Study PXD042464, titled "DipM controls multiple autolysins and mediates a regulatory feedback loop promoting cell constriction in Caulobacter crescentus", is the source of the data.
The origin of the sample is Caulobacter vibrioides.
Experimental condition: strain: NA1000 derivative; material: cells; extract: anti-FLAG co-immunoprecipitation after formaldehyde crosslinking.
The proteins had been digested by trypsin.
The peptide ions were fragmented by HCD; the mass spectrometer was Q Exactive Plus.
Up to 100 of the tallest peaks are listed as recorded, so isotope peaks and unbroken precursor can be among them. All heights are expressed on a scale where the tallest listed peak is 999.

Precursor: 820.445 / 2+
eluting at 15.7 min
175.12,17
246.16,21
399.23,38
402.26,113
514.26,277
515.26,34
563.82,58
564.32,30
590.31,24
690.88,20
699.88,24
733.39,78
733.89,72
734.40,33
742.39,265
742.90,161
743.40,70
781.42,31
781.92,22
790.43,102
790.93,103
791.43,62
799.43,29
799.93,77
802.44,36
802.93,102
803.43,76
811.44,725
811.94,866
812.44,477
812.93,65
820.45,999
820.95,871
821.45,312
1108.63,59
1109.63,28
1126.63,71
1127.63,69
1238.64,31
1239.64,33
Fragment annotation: y1 (175.12), y2 (246.16), b3 (399.23), y3 (402.26), b4 (514.26), b4 iso1 (515.26), y10++ (563.82), y10++ iso1 (564.32), y12-NH3++ (690.88), b13++ (733.39), b13++ iso1 (733.89), b13++ iso2 (734.40), y7-H2O (799.43), p-H2O++ (811.44), p-NH3++ (811.94), p-NH3++ iso1 (812.44), p-NH3++ iso2 (812.93), p++ (820.45), p++ iso1 (820.95), p++ iso2 (821.45), y10-H2O (1108.63), y10-H2O iso1 (1109.63), y10 (1126.63), y10 iso1 (1127.63), b11 (1238.64), b11 iso1 (1239.64)
Best match: LERDPVITQADRAR - 90%
Formula: C68H118N24O23
Calculated monoisotopic mass: 1638.8802 Da
Explained intensity: 82%
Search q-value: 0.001
Organism: Caulobacter vibrioides
Measured neutral mass: 1638.875 Da